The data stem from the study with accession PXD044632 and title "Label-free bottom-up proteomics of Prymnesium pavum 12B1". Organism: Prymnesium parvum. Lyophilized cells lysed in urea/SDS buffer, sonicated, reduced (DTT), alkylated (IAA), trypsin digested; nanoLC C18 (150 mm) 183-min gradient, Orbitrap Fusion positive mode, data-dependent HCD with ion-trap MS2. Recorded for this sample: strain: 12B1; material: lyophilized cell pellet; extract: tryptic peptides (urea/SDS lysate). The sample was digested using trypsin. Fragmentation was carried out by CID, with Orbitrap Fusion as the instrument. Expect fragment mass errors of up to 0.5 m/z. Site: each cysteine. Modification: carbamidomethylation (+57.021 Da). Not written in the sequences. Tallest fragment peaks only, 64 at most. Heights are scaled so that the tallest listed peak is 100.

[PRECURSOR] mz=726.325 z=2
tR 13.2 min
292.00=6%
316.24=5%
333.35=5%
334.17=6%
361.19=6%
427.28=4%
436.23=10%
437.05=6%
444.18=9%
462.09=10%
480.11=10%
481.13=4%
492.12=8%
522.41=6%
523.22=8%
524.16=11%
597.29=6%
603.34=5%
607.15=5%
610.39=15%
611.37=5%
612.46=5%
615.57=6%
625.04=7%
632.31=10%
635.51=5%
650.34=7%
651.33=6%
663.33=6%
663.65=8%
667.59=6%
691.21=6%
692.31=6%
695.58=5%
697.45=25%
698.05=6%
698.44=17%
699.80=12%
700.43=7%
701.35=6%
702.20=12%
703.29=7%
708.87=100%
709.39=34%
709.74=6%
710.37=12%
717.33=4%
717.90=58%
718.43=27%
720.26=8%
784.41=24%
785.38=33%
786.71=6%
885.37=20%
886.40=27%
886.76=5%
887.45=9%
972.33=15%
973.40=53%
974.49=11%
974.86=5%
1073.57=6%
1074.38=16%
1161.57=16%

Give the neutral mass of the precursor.
In daltons, 1450.635, from (m/z − 1.00728) × 2.

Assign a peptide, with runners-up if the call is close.
* FGSSTSTSSSSSTTK [high]

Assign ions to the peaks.
- y4, 436.23
- y5 +S, 523.22
- y6 +S, 610.39
- y7 +S, 697.45
- y8 +S, 784.41
- y9 +T, 885.37
- y10 +S, 972.33
- y11 +T, 1073.57
- b3 +FGS, 292.00
- b5 +ST, 480.11
- b4-H2O, 361.19
- b5-H2O, 462.09
- b7-H2O, 650.34
- prec-H2O^2+, 717.33
- b5 isotope, 481.13
- y6 isotope, 611.37

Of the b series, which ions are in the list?
b3 and b5.

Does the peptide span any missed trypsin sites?
No, none.

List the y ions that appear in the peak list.
y4, y5, y6, y7, y8, y9, y10 and y11.

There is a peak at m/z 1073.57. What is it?
m/z 1073.57 is assigned as y11, that is, the last 11 residues (TSTSSSSSTTK), charge 1+.